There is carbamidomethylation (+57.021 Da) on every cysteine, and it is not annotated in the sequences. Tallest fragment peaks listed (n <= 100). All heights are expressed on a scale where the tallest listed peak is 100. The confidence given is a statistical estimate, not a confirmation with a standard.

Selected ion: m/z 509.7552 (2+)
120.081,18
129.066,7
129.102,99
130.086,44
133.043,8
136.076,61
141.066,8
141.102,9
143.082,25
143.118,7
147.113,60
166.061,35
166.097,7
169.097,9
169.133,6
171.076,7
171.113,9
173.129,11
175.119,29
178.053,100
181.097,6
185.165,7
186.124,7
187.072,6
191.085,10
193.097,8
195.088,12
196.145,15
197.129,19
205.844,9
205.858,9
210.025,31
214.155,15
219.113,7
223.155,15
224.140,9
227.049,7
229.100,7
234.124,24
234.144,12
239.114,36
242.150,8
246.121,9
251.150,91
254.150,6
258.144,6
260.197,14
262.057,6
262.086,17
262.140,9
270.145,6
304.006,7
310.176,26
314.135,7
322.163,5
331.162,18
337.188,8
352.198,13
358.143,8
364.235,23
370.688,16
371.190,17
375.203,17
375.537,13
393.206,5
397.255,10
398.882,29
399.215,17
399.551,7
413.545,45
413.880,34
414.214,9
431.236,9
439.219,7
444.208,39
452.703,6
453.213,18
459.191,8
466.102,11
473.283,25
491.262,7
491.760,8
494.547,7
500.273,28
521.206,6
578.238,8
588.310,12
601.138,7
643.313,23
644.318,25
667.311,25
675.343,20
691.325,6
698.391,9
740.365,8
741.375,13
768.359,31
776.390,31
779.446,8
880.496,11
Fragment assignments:
- y(1)+, 147.113
- y(2)+, 310.176
- y(3)+, 439.219
- y(5)+, 667.311
- y(6)+, 768.359
- y(7)++, 453.213
- b(2)+, 251.150
- b(3)+, 352.198
- y(1)-H2O+, 129.102
- y(1)-NH3+, 130.086
- y(7)-H2O++, 444.208
- b(4)-H2O+, 431.236
- b(6)-H2O+, 691.325
- a(2)+, 223.155
- internal-PME, 358.143
- internal-TPME, 459.191
- internal-PMEY, 521.206
- Imm-Y, 136.076
Assignment: IHTPMEYK - confident
Calculated mass: 1017.4954 Da
Precursor mass error: +0.5 ppm
Matched intensity: 32%
Backbone bonds with an ion: 6 of 7
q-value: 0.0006
Species: Homo sapiens
Neutral mass: 1017.496 Da

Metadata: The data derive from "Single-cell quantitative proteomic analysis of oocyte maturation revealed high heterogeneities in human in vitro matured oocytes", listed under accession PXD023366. Sample source (organism): Homo sapiens. Sample details: material: oocyte (single cell); time: metaphase II; treatment: in vitro maturation. The proteins had been digested by trypsin. Fragmentation was carried out by HCD, with Q Exactive HF as the instrument.